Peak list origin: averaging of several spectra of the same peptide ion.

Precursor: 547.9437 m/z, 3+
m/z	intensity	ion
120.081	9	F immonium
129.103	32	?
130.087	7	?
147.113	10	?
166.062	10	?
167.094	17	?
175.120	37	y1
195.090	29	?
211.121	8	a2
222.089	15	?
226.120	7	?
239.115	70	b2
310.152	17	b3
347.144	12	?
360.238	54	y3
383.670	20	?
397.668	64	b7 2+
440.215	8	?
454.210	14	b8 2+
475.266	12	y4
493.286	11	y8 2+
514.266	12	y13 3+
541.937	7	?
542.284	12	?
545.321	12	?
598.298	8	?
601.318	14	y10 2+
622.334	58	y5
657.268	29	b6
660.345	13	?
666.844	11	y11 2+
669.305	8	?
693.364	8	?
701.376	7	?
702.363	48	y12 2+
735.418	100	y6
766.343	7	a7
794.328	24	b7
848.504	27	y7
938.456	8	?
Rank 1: THAMTDHIIFDGKR, probability 99%
PTMs: none
Calculated mass: 1640.8093 Da
Cleavages seen: 11 of 13
Taxon: Escherichia coli

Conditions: Taxon: Escherichia coli. The fragments were produced by HCD.